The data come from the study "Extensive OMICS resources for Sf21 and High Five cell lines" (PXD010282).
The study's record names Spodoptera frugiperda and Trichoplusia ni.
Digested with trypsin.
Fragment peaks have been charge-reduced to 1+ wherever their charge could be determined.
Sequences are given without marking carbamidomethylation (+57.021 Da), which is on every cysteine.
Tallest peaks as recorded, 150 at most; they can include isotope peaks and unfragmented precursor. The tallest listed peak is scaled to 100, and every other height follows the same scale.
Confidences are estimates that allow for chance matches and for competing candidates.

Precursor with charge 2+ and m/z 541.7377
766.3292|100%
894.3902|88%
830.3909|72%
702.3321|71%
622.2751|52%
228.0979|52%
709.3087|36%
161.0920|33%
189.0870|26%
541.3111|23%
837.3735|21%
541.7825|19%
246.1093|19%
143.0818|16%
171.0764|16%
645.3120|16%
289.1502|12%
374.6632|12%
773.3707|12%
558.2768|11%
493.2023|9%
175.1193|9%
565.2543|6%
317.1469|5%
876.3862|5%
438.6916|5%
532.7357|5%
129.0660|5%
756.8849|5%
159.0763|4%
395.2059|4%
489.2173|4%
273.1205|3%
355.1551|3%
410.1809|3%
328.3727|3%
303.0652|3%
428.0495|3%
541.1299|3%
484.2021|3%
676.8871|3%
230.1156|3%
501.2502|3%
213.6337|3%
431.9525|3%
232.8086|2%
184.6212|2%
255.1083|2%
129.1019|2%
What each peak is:
175.1193: y(1)
565.2543: y(4)
622.2751: y(5)
709.3087: y(6)
355.1551: y(6)^2
766.3292: y(7)
837.3735: y(8)
894.3902: y(9)
189.0870: b(2)
246.1093: b(3)
317.1469: b(4)
558.2768: y(5)-CH4SO
645.3120: y(6)-CH4SO
702.3321: y(7)-CH4SO
374.6632: y(7)-H2O^2
773.3707: y(8)-CH4SO
410.1809: y(8)-H2O^2
830.3909: y(9)-CH4SO
876.3862: y(9)-H2O
438.6916: y(9)-H2O^2
489.2173: y(10)-H2O^2
171.0764: b(2)-H2O
228.0979: b(3)-H2O
161.0920: a(2)
289.1502: a(4)
532.7357: parent-H2O^2
129.0660: internal GA
159.0763: internal TG
230.1156: internal TGA
273.1205: internal GAGS
Top hit: STGAGSGGM[Oxidation]WR - 0.99
Modifications: oxidation on M9 | Molecular formula: C43H67N15O16S | Calculated mass: 1081.4611 Da | Precursor mass error: -0.2 ppm | Explained intensity: 87% | Bonds covered: 7 of 10 | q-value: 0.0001 | Taxon: Trichoplusia ni | Measured neutral mass: 1081.461 Da | Residues whose order the peaks leave open: S1-T2, G8-W10